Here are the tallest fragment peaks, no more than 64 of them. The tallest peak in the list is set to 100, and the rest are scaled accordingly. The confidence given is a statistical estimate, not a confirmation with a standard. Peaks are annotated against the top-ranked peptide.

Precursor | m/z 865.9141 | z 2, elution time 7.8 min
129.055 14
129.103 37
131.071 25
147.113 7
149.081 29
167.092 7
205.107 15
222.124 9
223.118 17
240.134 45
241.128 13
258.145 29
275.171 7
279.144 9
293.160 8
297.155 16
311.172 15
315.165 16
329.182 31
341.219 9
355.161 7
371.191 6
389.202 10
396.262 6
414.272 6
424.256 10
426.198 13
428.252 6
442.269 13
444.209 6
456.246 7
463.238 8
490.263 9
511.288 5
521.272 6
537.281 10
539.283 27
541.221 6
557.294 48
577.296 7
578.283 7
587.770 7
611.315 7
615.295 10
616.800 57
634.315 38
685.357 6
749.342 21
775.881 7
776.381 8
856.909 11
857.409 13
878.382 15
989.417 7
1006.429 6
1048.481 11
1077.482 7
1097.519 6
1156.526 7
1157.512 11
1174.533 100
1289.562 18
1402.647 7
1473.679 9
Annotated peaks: 147.113: y1 +K; 275.171: y2 +Q; 490.263: y4 +SQ; 577.296: y5 +S; 634.315: y6 +G; 749.342: y7 +N[Deamidated]; 878.382: y8 +E; 1077.482: y10 +AQ; 1174.533: y11 +P; 587.770: y11++; 1289.562: y12 +D; 1402.647: y13 +L; 1473.679: y14 +A; 258.145: b2 +EK; 329.182: b3 +A; 442.269: b4 +L; 557.294: b5 +D; 1097.519: b10; 129.103: y1-H2O; 989.417: y9-NH3; 1156.526: y11-H2O; 1157.512: y11-NH3; 240.134: b2-H2O; 311.172: b3-H2O; 424.256: b4-H2O; 539.283: b5-H2O; 414.272: a4; 856.909: precursor-H2O++; 857.409: precursor-NH3++; 297.155: int(PAQ); 426.198: int(PAQE); 428.252: int(KALD)
Best candidate: EKALDPAQEN[Deamidated]GSSQQK
Confidence: almost certain, 99%
Modified residues: deamidation on N10 | Intensity explained: 62% | Bonds covered: 12 of 15 | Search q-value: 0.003 | Species: Mus musculus | Precursor neutral mass: 1729.814 Da

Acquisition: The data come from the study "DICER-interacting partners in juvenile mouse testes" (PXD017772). Biological source: Mus musculus. Conditions of this sample: material: testis lysate; time: 17-18 days postpartum; treatment: anti-DICER immunoprecipitation; extract: immunoprecipitate, on-bead trypsin digest. Enzyme used for proteolysis: trypsin. Tandem mass spectra were obtained on Q Exactive HF-X by means of HCD fragmentation.